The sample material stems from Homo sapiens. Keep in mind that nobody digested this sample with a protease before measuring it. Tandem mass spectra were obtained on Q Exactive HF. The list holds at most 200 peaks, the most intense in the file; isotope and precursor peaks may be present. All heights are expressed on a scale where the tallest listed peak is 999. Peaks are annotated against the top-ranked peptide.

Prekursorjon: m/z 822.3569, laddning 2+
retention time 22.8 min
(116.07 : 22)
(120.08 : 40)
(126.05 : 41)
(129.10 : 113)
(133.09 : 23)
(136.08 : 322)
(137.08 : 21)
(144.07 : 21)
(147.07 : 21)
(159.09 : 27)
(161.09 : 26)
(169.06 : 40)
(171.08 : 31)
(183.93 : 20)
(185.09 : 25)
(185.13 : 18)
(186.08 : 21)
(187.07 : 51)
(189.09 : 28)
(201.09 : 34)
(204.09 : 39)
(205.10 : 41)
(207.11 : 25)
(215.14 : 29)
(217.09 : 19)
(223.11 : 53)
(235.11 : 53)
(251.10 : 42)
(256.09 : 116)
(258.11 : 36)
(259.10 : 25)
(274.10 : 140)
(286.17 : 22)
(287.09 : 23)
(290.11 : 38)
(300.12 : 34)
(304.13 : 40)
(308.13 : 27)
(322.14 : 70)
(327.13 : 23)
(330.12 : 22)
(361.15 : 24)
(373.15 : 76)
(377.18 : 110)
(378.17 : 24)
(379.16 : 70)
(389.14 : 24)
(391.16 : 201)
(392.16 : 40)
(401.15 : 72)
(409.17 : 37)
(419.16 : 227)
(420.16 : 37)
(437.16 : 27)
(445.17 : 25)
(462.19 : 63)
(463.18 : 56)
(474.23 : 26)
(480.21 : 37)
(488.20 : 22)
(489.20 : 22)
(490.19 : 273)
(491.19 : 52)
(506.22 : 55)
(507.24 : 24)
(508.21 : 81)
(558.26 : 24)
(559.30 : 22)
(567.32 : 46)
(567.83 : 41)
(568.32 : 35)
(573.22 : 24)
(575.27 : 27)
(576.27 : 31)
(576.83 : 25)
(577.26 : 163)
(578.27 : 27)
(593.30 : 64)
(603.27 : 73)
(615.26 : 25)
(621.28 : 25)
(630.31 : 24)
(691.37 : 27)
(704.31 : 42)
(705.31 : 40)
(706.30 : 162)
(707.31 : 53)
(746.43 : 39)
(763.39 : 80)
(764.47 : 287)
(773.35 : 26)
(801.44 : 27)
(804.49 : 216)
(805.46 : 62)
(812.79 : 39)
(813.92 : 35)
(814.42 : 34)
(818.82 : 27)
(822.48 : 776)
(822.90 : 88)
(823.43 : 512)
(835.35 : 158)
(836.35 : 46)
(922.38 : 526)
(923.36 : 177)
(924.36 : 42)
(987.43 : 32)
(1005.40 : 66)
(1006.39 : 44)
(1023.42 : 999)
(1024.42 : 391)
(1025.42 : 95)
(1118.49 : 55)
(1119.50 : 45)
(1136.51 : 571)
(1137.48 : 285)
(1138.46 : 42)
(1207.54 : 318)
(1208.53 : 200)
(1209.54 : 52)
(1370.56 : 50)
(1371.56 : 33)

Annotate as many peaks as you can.
* 136.08 = imm(Y)
* 137.08 = imm(Y) isotope
* 161.09 = int(TS-CO)
* 169.06 = b2-H2O+
* 171.08 = int(TS-H2O)
* 185.13 = int(AL)
* 187.07 = b2+
* 189.09 = int(TS)
* 201.09 = int(EA)
* 207.11 = int(YA-CO)
* 215.14 = int(LT)
* 217.09 = int(SE)
* 223.11 = int(SY-CO)
* 235.11 = int(YA)
* 251.10 = int(SY)
* 256.09 = b3-H2O+
* 274.10 = b3+
* 286.17 = int(ALT)
* 290.11 = int(GSY-H2O)
* 304.13 = int(SYA-H2O)
* 308.13 = int(GSY)
* 322.14 = int(SYA)
* 377.18 = y3+
* 379.16 = int(GSYA)
* 409.17 = y7-H2O++
* 419.16 = b4-H2O+
* 420.16 = b4-H2O+ isotope
* 437.16 = b4+
* 480.21 = a5+
* 488.20 = y4-H2O+
* 489.20 = y4-NH3+
* 490.19 = b5-H2O+
* 491.19 = b5-H2O+ isotope
* 506.22 = y4+
* 508.21 = b5+
* 577.26 = y5+
* 578.27 = y5+ isotope
* 593.30 = a6+
* 603.27 = b6-H2O+
* 621.28 = b6+
* 704.31 = b7-H2O+
* 706.30 = y6+
* 707.31 = y6+ isotope
* 835.35 = y7+
* 836.35 = y7+ isotope
* 922.38 = y8+
* 1005.40 = y9-H2O+
* 1006.39 = y9-NH3+
* 1023.42 = y9+
* 1024.42 = y9+ isotope
* 1025.42 = y9+ 2nd isotope
* 1118.49 = y10-H2O+
* 1119.50 = y10-H2O+ isotope
* 1136.51 = y10+
* 1138.46 = b11+
* 1207.54 = y11+
* 1208.53 = y11+ isotope
* 1209.54 = y11+ 2nd isotope

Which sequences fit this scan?
1) EGSYALTSEEAERSD (0.99)

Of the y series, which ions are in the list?
y3, y4, y5, y6, y7, y8, y9, y10 and y11.

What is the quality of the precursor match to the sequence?
Calculated m/z: 822.3552; error: +2.1 ppm.

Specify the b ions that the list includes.
b2, b3, b4, b5, b6 and b11.

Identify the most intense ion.
The signal at m/z 1023.42 is annotated y9+: the last 9 residues (TSEEAERSD), charge 1+.